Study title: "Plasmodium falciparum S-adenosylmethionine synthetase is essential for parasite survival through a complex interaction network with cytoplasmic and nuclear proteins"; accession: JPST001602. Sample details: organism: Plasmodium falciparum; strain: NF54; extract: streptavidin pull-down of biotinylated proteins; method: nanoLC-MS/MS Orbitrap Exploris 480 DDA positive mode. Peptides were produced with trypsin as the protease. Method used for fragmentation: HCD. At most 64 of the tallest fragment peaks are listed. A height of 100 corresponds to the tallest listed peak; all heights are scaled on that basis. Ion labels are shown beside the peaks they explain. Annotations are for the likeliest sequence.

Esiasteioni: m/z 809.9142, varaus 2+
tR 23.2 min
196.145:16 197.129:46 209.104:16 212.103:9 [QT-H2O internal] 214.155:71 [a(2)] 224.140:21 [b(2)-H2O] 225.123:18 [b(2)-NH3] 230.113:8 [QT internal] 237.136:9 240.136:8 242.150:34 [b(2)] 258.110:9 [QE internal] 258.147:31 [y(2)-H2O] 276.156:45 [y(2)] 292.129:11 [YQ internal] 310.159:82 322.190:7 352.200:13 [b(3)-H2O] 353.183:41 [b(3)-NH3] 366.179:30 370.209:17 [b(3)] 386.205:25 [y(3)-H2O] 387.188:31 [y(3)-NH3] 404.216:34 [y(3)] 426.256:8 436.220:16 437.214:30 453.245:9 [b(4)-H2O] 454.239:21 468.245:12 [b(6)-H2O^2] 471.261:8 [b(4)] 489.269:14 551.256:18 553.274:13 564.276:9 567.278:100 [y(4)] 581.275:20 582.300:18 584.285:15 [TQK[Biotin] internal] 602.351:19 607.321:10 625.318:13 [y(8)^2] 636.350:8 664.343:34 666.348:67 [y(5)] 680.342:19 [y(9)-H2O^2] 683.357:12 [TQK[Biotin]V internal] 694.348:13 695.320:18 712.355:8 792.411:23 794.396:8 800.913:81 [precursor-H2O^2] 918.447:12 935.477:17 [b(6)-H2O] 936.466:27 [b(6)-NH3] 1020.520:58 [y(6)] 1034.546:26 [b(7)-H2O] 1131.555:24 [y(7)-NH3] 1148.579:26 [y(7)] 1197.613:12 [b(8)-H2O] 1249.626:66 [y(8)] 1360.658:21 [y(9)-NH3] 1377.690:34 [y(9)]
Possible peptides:
#1 QLQTQK[Biotin]VYQEK (strong, 90%)
Modifications: biotinylation on K6; Calculated mass: 1617.8185 Da; Error: -2.9 ppm; Intensity explained: 67%; Backbone bonds with an ion: 8 of 10; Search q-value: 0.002; Precursor neutral mass: 1617.814 Da; Residues the ladder does not order: Q1-L2, E10-K11